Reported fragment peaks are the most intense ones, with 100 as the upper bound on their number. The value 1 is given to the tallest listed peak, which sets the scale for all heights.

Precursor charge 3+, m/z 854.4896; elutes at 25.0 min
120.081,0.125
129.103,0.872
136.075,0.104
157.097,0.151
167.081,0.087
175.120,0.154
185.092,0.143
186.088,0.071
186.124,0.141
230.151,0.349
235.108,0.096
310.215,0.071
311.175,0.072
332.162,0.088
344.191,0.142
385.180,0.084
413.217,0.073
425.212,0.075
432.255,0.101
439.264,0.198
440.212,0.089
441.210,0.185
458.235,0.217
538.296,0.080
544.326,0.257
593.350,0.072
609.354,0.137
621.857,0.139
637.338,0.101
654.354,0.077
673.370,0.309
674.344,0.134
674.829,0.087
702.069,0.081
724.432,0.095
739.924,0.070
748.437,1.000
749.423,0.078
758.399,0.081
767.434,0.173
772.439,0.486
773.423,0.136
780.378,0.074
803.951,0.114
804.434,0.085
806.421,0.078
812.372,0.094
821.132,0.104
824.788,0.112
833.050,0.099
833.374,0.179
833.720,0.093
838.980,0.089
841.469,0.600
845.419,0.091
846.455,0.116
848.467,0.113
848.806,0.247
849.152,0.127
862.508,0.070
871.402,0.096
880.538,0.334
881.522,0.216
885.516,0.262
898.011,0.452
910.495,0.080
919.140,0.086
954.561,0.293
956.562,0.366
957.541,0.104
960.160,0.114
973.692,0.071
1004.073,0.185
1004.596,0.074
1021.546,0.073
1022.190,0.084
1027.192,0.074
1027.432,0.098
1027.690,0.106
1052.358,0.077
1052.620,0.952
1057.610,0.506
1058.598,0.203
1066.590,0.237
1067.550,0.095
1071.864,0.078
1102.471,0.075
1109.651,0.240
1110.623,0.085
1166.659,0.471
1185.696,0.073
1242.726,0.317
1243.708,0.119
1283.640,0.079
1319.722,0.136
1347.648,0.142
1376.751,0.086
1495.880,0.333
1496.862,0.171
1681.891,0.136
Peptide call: TKNNPVLIGEPGVGKTAIVEGLAQR
Confidence: very strong, 99%
Mods: none; Chemical formula: C112H193N33O35; Intensity explained: 68%; From protein: Chaperone protein ClpB (clpB, A0A8S0WGE1); Position in protein: 201-225; Organism: Acididesulfobacillus acetoxydans; Measured neutral mass: 2560.447 Da; Residues whose order the peaks leave open: T1-K2, G9-E10, P11-V13, G21-Q24
Fragment ions:
129.103,internal-GV-CO
157.097,internal-GV
175.120,y1
186.124,internal-GK
230.151,b2
310.215,internal-PVL
311.175,internal-NPV
344.191,b3
432.255,b8-NH3^2+
441.210,b4-NH3
458.235,b4
544.326,y5
593.350,y11^2+
621.857,y12^2+
637.338,b6-NH3
654.354,b6
673.370,y6
739.924,y15-NH3^2+
748.437,y15^2+
749.423,b7-H2O
767.434,b7
772.439,y7
803.951,y16-H2O^2+
804.434,y16-NH3^2+
838.980,b17^2+
841.469,y17^2+
848.467,precursor-H2O^3+
848.806,precursor-NH3^3+
862.508,b8-H2O
880.538,b8
885.516,y8
898.011,y18^2+
954.561,y19^2+
956.562,y9
1004.073,y20^2+
1052.620,y21^2+
1057.610,y10
1066.590,b10
1109.651,y22^2+
1166.659,y23^2+
1185.696,y11
1242.726,y12
1319.722,b13
1376.751,b14
1495.880,y15
1681.891,y17

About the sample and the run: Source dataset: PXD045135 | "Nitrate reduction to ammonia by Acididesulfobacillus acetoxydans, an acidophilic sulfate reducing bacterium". Source species: Acididesulfobacillus acetoxydans. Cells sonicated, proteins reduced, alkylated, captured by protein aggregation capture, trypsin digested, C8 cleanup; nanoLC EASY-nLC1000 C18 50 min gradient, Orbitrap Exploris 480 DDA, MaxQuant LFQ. Protein cleavage by trypsin. Spectra were recorded on Orbitrap Exploris 480 using HCD fragmentation.